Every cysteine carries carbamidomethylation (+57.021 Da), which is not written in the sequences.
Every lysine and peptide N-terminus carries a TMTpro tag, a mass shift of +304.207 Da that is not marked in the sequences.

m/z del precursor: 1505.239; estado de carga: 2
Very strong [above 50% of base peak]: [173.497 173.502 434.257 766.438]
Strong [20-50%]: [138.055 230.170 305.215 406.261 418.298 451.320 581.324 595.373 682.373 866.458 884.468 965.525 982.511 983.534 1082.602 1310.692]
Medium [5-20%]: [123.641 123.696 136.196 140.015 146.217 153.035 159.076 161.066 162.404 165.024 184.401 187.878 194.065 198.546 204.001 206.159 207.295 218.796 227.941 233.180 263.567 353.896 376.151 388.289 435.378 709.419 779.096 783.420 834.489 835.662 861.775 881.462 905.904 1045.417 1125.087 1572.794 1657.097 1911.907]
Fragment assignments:
  451.320 y1
  595.373 y3
  709.419 y4
  766.438 y5
  881.462 y6
  982.511 y7
  434.257 b1
  581.324 b2
  682.373 b3
  783.420 b4
  884.468 b5
  983.534 b6
  1082.602 b7
  866.458 b5-H2O
  965.525 b6-H2O
  406.261 a1
  305.215 cleaved tag
Match: EFTTTVVSCCPAELQTDGNGSK, very strong
Modified residues: only the fixed ones
Formula: C114[13C]14H207N29[15N]4O45S2
Theoretical neutral mass: 3008.4716 Da
Share of listed intensity explained: 45%
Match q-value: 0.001
Source protein: Alanyl-tRNA editing protein Aarsd1 (Aarsd1, Q5XI97)
Neutral mass: 3008.463 Da

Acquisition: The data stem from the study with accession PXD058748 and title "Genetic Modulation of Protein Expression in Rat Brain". The biological material was derived from Rattus norvegicus. Conditions of this sample: material: whole brain. The proteins underwent trypsin digestion. MS instrument: Orbitrap Fusion | fragmentation: HCD.